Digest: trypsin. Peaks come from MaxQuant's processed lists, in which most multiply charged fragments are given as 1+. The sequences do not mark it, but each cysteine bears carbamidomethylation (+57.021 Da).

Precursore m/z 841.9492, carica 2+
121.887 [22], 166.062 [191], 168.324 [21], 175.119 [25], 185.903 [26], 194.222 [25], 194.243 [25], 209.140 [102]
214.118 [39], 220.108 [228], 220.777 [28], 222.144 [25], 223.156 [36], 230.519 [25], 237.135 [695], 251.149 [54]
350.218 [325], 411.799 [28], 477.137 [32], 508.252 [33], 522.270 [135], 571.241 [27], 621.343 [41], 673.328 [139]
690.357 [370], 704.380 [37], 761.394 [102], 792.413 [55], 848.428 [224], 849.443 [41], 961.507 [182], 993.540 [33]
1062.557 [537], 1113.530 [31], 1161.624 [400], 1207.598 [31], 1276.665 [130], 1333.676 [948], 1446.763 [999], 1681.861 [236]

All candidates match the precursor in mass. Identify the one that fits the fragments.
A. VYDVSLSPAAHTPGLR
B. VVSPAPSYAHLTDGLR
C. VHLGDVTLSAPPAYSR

Answer: C

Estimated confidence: 0.99
Labelled peaks:
175.119: y1
209.140: a2
223.156: internal HL-CO
237.135: b2
251.149: internal HL
350.218: b3
522.270: b5
621.343: b6
673.328: y6-NH3
690.357: y6
704.380: b7-H2O
761.394: y7
792.413: y15++
848.428: y8
961.507: y9
993.540: b10
1062.557: y10
1161.624: y11
1276.665: y12
1333.676: y13
1446.763: y14